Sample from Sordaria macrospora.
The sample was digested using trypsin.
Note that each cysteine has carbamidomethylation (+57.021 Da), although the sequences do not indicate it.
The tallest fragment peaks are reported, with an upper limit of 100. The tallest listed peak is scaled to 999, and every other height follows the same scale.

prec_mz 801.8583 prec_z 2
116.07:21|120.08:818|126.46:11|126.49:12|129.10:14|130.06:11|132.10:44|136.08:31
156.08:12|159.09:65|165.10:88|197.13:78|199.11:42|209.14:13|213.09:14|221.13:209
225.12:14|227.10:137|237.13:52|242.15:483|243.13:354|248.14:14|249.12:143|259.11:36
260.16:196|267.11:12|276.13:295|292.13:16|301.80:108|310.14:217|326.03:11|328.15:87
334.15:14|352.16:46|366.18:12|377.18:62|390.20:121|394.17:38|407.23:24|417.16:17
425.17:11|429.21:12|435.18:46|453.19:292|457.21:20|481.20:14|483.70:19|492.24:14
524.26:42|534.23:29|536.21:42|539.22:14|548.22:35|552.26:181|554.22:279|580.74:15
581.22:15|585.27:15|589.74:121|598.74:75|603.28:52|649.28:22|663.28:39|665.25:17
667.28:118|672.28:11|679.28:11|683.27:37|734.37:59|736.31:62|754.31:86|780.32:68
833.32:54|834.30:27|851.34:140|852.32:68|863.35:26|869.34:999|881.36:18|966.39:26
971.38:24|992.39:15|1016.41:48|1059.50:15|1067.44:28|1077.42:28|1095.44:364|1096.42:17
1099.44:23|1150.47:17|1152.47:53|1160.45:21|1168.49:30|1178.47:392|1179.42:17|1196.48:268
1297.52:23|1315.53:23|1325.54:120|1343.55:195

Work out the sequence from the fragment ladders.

Neutral mass 1601.702 Da (precursor m/z 801.8583, 2+).

Beginning at water plus a proton (19.018), read the y ions from the C-terminus:
y1 132.10: +113.08 = L/I
y2 260.16: +128.06 = Q
y3 407.23: +147.07 = F
y? 734.37: +327.14 = an open gap
MH+ exceeds the last y ion by 868.34, corresponding to an open gap

b-ion series, N-terminus onward, starting at 1.007 (a proton):
b? 453.19: +452.18 = an open gap
b? 552.26: +99.07 = V
b? 667.28: +115.02 = D
b? 754.31: +87.03 = S
b? 869.34: +115.03 = D
b? 966.39: +97.05 = P
b? 1095.44: +129.05 = E
b? 1196.48: +101.04 = T
b? 1343.55: +147.07 = F
Taking water and the last b ion from MH+ leaves 241.15 = a gap (could be L/I + Q, in either order)

Putting the steps together: [452.18 Da]VDSDPETFQL. This is not a full sequence. Mass does not tell L from I, so L stands for either.

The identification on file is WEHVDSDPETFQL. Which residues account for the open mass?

- WEH: calculated 452.181, observed 452.18
The peptide's calculated mass is 1601.700 Da.

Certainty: confident
Annotation:
869.34,b7
120.08,F immonium
242.15,y2-18
1178.47,b10-18
1095.44,b9
243.13,y2-17
276.13,int(FQ)
453.19,b3
1196.48,b10
310.14,int(PET-18)
221.13,int(TF-28)
260.16,y2
1343.55,b11
552.26,b4
249.12,int(TF)
851.34,b7-18
227.10,int(PE)
390.20,y3-17
589.74,b10-18^2
1325.54,b11-18
667.28,b5
328.15,int(PET)
754.31,b6
598.74,b10^2
159.09,W immonium
377.18,int(TFQ)
736.31,b12^2
734.37,y6
603.28,int(PETFQ)
237.13,int(HV)
352.16,int(HVD)
435.18,b7^2
132.10,y1
524.26,a4
199.11,int(PE-28)
663.28,b11-18^2
548.22,b9^2
1168.49,a10
1067.44,a9
1077.42,b9-18
966.39,b8
407.23,y3
649.28,b5-18
483.70,b8^2
417.16,int(VDSD)
539.22,b9-18^2
213.09,int(DP)
481.20,int(EHVD)
248.14,int(FQ-28)
209.14,int(HV-28)
267.11,int(EH)
366.18,int(EHV)
672.28,b11^2